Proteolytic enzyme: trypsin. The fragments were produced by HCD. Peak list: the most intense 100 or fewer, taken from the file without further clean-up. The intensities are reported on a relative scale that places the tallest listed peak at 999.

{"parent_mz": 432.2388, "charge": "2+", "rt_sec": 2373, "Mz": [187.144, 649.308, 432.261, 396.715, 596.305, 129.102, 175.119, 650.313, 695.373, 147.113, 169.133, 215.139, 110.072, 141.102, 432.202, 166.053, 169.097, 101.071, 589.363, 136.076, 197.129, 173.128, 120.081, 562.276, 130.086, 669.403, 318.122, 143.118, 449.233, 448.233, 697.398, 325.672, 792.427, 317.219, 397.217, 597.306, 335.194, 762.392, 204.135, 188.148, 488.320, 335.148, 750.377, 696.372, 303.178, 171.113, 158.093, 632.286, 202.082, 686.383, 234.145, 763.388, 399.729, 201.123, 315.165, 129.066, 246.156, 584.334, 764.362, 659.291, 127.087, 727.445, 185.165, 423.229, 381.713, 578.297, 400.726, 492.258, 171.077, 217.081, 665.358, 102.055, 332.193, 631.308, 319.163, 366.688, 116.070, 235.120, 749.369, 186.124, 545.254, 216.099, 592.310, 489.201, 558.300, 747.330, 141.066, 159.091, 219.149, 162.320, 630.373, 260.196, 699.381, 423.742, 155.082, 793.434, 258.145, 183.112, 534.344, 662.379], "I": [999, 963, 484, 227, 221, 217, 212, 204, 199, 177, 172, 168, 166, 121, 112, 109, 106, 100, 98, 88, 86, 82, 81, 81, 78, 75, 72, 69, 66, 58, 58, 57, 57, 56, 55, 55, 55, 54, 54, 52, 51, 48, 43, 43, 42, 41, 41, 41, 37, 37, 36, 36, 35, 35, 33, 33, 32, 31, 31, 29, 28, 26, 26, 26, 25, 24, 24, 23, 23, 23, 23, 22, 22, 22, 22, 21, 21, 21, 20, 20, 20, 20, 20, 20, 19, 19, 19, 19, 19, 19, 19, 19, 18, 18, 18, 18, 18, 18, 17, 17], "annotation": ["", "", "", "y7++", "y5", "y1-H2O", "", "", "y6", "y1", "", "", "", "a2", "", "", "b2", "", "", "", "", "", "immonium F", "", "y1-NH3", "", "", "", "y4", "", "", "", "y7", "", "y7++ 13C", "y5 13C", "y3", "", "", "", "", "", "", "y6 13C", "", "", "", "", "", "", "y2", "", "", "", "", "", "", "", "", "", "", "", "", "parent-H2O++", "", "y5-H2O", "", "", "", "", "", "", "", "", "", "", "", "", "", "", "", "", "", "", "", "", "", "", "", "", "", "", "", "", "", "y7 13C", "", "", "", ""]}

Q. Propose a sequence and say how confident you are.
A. APVFNTSK, high, 90%

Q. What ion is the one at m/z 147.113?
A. mz=147.113; ion=y1; description=the last residue (K), charge 1+

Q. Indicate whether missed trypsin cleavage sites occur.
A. The peptide contains none.

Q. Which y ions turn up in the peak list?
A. y1, y2, y3, y4, y5, y6 and y7.